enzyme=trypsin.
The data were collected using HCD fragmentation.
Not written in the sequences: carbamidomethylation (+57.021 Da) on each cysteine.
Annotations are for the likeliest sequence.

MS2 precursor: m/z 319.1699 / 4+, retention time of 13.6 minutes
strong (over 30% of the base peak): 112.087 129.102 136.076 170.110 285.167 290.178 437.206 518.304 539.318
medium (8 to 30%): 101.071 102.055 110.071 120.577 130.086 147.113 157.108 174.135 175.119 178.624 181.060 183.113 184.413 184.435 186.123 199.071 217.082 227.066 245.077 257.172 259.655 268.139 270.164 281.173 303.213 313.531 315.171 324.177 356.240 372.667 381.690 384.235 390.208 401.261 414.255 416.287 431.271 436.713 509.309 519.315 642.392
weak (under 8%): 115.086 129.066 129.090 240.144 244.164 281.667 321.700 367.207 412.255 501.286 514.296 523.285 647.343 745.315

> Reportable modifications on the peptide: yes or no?
No.

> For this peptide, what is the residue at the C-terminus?
K = lysine.

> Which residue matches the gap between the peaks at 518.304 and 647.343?
Measured gap 129.039 versus residue mass 129.043: a match to glutamate (E).

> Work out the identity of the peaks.
y1 +K: 147.113
y2 +R: 303.213
y3 +Q: 431.271
y4 +S: 518.304
y4++: 259.655
y5 +E: 647.343
y5++: 324.177
y6++ +D: 381.690
b2 +RQ: 285.167
b3 +V: 384.235
y1-H2O: 129.102
y1-NH3: 130.086
y5-H2O++: 315.171
y7-H2O++: 436.713
y7-NH3++: 437.206
b2-NH3: 268.139
b3-NH3: 367.207
a2: 257.172
a3: 356.240
imm. Q: 101.071
imm. E: 102.055
imm. R-NH3: 112.087

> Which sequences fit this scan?
RQVQDESQRK
Confidence: 0.99
Also possible: none